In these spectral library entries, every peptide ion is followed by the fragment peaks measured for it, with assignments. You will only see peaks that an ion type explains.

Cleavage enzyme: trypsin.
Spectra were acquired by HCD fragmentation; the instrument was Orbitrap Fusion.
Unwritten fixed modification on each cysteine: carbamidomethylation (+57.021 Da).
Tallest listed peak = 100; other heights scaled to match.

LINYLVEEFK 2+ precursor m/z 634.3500
120.081 (26) <F immonium> / 129.102 (11) <y1-H2O+> / 130.086 (5) <y1-NH3+> / 136.076 (20) <Y immonium> / 147.113 (10) <y1+> / 185.165 (4) <int LV-CO> /
199.181 (100) <a2+> / 200.140 (4) <int IN-CO> / 201.124 (8) <int VE-CO> / 213.160 (4) <int LV> / 227.176 (27) <b2+> / 228.135 (7) <int IN> /
229.119 (5) <int VE> / 250.119 (14) <int NY-CO> / 277.155 (4) <y2-NH3+> / 278.114 (8) <int NY> / 294.182 (14) <y2+> / 341.219 (17) <b3+> /
358.161 (5) <int VEE> / 391.198 (14) <int INY> / 405.214 (5) <y3-H2O+> / 423.225 (7) <y3+> / 476.288 (4) <a4+> / 490.267 (5) <int NYLV> /
504.283 (4) <b4+> / 552.268 (14) <y4+> / 651.336 (23) <y5+> / 764.420 (25) <y6+> / 927.483 (19) <y7+> / 1024.500 (8) <y8-NH3+> /
1041.525 (73) <y8+> / 1154.608 (6) <y9+>
Confidence: near certain

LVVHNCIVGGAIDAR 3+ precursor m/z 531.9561
158.093 (7) <y1-NH3+> / 175.119 (22) <y1+> / 185.165 (32) <a2+> / 213.160 (16) <b2+> / 246.156 (37) <y2+> / 361.184 (13) <y3+> /
474.268 (10) <y4+> / 602.326 (17) <y6+> / 659.347 (100) <y7+> / 695.366 (6) <a6+> / 723.362 (38) <b6+> / 758.416 (33) <y8+> /
836.442 (19) <b7+>
Confidence: near certain

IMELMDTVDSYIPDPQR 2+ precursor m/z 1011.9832
173.127 (5) <int TV-CO> / 175.118 (19) <y1+> / 183.148 (4) <int IP-CO> / 201.122 (8) <int TV> / 211.142 (4) <int IP> / 215.138 (7) <int EL-CO> /
217.135 (20) <a2+> / 226.117 (9) <int PQ> / 243.132 (9) <int EL> / 245.130 (23) <b2+> / 261.088 (11) <int ME> / 374.172 (41) <b3+> /
400.227 (100) <y3+> / 459.260 (5) <a4+> / 487.256 (10) <b4+> / 505.212 (6) <int MELM> / 612.306 (45) <y5+> / 725.389 (9) <y6+> /
888.449 (10) <y7+> / 1405.647 (19) <y12+> / 1536.690 (9) <y13+>
Confidence: near certain

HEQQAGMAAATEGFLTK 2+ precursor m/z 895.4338
147.112 (55) <y1+> / 226.117 (22) <int AAT-H2O> / 230.148 (66) <y2-H2O+> / 239.112 (37) <a2+> / 244.127 (18) <int AAT> / 248.159 (63) <y2+> /
249.096 (27) <b2-H2O+> / 267.107 (100) <b2+> / 274.120 (19) <int MAA> / 361.243 (25) <y3+> / 373.168 (17) <int AATE> / 377.154 (52) <b3-H2O+> /
523.222 (19) <b4+> / 565.332 (32) <y5+> / 594.259 (24) <b5+> / 995.430 (18) <b10+>
Confidence: near certain